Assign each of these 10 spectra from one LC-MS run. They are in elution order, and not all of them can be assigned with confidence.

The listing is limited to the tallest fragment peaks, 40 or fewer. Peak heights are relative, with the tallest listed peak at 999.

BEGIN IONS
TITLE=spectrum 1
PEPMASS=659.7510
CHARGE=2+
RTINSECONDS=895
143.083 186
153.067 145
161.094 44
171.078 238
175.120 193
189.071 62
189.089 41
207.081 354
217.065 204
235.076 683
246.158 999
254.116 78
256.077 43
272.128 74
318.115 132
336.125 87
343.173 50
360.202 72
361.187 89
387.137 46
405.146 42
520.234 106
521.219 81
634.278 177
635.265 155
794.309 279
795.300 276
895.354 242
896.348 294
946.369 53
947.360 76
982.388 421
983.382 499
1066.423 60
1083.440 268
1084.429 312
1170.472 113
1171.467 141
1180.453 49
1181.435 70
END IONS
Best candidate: M[Oxidation]STSTC[Carbamidomethyl]NC[Carbamidomethyl]N[Deamidated]AR, 90% / M[Oxidation]STSTC[Carbamidomethyl]N[Deamidated]C[Carbamidomethyl]NAR, 10%
Explained intensity: 66%; Backbone bonds with an ion: 10 of 10; Precursor neutral mass: 1317.487 Da
What each peak is under the best match: [(161.09, "ST-CO internal"), (171.08, "b2-CH4SO"), (175.12, "y1"), (189.09, "ST internal"), (207.08, "a2"), (217.07, "b2-H2O"), (235.08, "b2"), (246.16, "y2"), (272.13, "b3-CH4SO"), (318.12, "b3-H2O"), (336.13, "b3"), (361.19, "y3"), (405.15, "b4-H2O"), (521.22, "y4"), (635.27, "y5"), (795.30, "y6"), (896.35, "y7"), (983.38, "y8"), (1066.42, "y9-H2O"), (1084.43, "y9"), (1171.47, "y10")]

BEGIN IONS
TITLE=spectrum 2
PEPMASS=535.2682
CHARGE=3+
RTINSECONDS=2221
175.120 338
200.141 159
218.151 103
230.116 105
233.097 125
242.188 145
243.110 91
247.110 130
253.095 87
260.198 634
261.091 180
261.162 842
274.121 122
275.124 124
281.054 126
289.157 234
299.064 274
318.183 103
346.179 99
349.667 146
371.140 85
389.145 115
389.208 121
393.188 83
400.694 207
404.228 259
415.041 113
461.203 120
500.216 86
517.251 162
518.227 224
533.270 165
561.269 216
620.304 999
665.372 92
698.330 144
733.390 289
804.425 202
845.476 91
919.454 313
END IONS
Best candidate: K[Carbamidomethyl]NTFHDAISETQR, 40% / KNTFH[Carbamidomethyl]DAISETQR, 25% / [Carbamidomethyl]-KNTFHDAISETQR, 10%
Precursor neutral mass: 1602.783 Da
What each peak is under the best match: [(175.12, "y1"), (400.69, "b6++"), (404.23, "y3"), (533.27, "y4"), (620.30, "y5"), (733.39, "y6"), (804.43, "y7"), (919.45, "y8")]

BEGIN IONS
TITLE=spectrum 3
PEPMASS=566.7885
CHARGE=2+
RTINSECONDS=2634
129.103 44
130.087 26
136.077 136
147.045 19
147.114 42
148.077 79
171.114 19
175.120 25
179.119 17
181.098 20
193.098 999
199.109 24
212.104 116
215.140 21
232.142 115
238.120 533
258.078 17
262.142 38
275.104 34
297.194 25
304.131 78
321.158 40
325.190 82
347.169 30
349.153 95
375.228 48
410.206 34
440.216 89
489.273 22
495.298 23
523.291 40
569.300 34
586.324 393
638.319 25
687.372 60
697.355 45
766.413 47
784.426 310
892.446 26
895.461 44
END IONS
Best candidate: [Carbamidomethyl]-YQPTPNIDK, 75%
Precursor neutral mass: 1131.562 Da
What each peak is: [(129.10, "y1-H2O"), (130.09, "y1-NH3"), (136.08, "imm(Y)"), (147.11, "y1"), (171.11, "PT-CO internal"), (181.10, "PT-H2O internal"), (193.10, "a1"), (199.11, "PT internal"), (212.10, "PN internal"), (262.14, "y2"), (321.16, "a2"), (325.19, "PNI internal"), (349.15, "b2"), (375.23, "y3"), (410.21, "PTPN internal"), (440.22, "PNID internal"), (489.27, "y4"), (523.29, "PTPNI internal"), (569.30, "y5-NH3"), (586.32, "y5"), (638.32, "PTPNID internal"), (687.37, "y6"), (766.41, "y7-H2O"), (784.43, "y7"), (895.46, "y8-NH3")]

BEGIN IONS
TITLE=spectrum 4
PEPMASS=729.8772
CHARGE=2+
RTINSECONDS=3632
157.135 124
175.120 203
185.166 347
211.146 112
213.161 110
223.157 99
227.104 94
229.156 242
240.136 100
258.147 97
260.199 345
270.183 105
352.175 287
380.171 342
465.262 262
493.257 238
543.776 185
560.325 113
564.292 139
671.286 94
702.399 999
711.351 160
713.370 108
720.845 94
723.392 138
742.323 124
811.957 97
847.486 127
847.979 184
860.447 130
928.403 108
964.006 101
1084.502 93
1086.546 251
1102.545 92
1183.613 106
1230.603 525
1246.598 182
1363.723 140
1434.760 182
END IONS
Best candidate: VIGSP[Oxidation]EHYAWGVK, 35%
Precursor neutral mass: 1457.740 Da
What each peak is: [(185.17, "a2"), (213.16, "b2"), (229.16, "y2-NH3"), (240.14, "IGS-H2O internal"), (258.15, "IGS internal"), (270.18, "b3"), (560.33, "y5"), (723.39, "y6"), (860.45, "y7"), (1102.55, "y9"), (1246.60, "y11")]

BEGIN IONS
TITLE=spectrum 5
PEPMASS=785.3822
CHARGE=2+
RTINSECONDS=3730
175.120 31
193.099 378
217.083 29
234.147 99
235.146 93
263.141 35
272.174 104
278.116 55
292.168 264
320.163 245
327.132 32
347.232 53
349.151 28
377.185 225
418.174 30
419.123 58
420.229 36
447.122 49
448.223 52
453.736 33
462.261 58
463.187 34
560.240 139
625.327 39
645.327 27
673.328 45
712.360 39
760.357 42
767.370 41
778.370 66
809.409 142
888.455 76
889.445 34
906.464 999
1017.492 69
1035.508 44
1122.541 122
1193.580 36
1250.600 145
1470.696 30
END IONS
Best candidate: [Carbamidomethyl]-VYGASEPPSYDLSK, 65%
Precursor neutral mass: 1568.750 Da
What each peak is: [(217.08, "SE internal"), (234.15, "y2"), (292.17, "a2"), (320.16, "b2"), (347.23, "y3"), (377.19, "b3"), (420.23, "a4"), (448.22, "b4"), (453.74, "y8++"), (462.26, "y4"), (463.19, "PSYD internal"), (560.24, "PPSYD internal"), (625.33, "y5"), (673.33, "PPSYDL internal"), (712.36, "y6"), (809.41, "y7"), (888.46, "y8-H2O"), (889.45, "y8-NH3"), (906.46, "y8"), (1017.49, "y9-H2O"), (1035.51, "y9"), (1122.54, "y10"), (1193.58, "y11"), (1250.60, "y12")]

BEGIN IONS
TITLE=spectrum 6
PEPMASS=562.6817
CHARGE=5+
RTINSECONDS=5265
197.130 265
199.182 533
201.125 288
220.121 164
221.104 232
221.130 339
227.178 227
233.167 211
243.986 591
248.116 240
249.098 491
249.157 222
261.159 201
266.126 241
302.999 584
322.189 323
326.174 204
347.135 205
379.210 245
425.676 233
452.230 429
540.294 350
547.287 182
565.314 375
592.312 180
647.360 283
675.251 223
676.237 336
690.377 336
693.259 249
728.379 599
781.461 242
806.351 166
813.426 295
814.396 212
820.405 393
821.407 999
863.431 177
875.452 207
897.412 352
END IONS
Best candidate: QHSQD[Dehydrated]DIIQHPLDYVEQQIHQQK, 15% / QHSQDD[Dehydrated]IIQHPLDYVEQQIHQQK, 15% / QHS[Dehydrated]QDDIIQHPLDYVEQQIHQQK, 10%
Precursor neutral mass: 2808.372 Da
What each peak is under the best match: [(248.12, "b2-H2O"), (249.10, "b2-NH3"), (266.13, "b2"), (326.17, "PLD internal"), (347.14, "b6++"), (379.21, "IQH internal"), (540.29, "y4"), (675.25, "b6-H2O"), (676.24, "b6-NH3"), (693.26, "b6"), (806.35, "b7"), (813.43, "y13++")]

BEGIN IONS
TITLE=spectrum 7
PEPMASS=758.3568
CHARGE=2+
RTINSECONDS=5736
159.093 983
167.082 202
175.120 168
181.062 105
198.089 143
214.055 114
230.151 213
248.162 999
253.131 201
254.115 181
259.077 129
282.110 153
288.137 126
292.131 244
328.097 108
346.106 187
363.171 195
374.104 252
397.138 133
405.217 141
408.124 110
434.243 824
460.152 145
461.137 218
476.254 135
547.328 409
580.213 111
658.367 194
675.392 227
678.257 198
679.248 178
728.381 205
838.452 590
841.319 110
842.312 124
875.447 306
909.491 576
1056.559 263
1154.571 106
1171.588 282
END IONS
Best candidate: NT[Dehydrated]M[Oxidation]DFAYQLWTK, 90%
Explained intensity: 71%; Backbone bonds with an ion: 9 of 11; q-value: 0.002; Precursor neutral mass: 1514.699 Da
What each peak is: [(159.09, "imm(W)"), (181.06, "b2-NH3"), (198.09, "b2"), (230.15, "y2-H2O"), (248.16, "y2"), (288.14, "WT internal"), (292.13, "YQ internal"), (328.10, "b3-NH3"), (363.17, "AYQ internal"), (405.22, "YQL internal"), (434.24, "y3"), (460.15, "b4"), (476.25, "AYQL internal"), (547.33, "y4"), (658.37, "y5-NH3"), (675.39, "y5"), (678.26, "b6"), (838.45, "y6"), (841.32, "b7"), (909.49, "y7"), (1056.56, "y8"), (1154.57, "y9-NH3"), (1171.59, "y9")]

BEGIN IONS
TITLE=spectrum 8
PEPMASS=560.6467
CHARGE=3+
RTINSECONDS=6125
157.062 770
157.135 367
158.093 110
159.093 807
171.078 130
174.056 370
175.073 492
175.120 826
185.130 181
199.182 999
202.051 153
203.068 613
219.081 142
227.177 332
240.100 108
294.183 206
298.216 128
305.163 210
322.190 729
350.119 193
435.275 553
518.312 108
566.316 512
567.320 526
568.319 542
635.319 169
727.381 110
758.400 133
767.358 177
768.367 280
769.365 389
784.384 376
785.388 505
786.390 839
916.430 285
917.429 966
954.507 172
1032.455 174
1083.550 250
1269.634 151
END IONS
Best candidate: LIALWENNK[Acetyl]VYFK, 25%
Precursor neutral mass: 1678.918 Da
What each peak is: [(159.09, "imm(W)"), (199.18, "a2"), (227.18, "b2"), (294.18, "y2"), (298.22, "b3"), (635.32, "y9++"), (727.38, "y11++"), (758.40, "b12-H2O++"), (954.51, "b8"), (1083.55, "y8"), (1269.63, "y9")]

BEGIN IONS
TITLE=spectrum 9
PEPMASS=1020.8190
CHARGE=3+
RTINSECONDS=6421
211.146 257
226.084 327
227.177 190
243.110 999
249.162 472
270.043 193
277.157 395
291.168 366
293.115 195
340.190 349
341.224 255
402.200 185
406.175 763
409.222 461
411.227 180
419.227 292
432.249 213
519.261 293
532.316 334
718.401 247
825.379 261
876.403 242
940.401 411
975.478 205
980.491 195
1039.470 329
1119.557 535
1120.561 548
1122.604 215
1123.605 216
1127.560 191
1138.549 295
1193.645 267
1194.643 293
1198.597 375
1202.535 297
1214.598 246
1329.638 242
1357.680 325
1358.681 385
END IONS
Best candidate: LLNIKNDEEEP[Oxidation]LEASFYVDFM[Oxidation]NNQR, 35%
Precursor neutral mass: 3059.435 Da
What each peak is: [(227.18, "b2"), (341.22, "b3"), (825.38, "y6"), (876.40, "y7-CH4SO"), (940.40, "y7"), (975.48, "y8-CH4SO"), (1039.47, "y8"), (1198.60, "b10"), (1202.54, "y9")]

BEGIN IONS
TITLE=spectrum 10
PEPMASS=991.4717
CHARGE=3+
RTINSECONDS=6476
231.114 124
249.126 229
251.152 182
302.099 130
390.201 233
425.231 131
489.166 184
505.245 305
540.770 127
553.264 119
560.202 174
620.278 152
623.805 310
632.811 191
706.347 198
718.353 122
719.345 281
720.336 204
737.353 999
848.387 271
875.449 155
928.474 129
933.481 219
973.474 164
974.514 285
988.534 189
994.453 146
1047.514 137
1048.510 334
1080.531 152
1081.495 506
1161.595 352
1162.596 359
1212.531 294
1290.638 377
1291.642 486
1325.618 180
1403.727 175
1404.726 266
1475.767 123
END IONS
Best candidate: LHYIGH[Oxidation]SQGATTFFALMSEQPSYNEK, 35%
Precursor neutral mass: 2971.393 Da
What each peak is: [(231.11, "TF-H2O internal"), (249.13, "TF internal"), (251.15, "b2"), (390.20, "y3"), (540.77, "b10++"), (553.26, "y4"), (632.81, "b12-H2O++"), (706.35, "b13-H2O++"), (719.35, "y6-H2O"), (737.35, "y6"), (848.39, "y7-NH3"), (994.45, "y8"), (1080.53, "b10"), (1081.50, "y9"), (1212.53, "y10"), (1325.62, "y11")]

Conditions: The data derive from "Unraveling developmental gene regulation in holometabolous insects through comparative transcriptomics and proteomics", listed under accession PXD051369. Sample origin: Bombyx mori. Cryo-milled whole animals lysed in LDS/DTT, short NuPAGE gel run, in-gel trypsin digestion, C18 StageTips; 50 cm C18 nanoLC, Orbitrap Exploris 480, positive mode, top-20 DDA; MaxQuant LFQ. Sample conditions: material: whole animal; time: egg, freshly laid (white); stage: egg. Protease used: trypsin. Peptides were fragmented with HCD and the spectra were recorded on Orbitrap Exploris 480.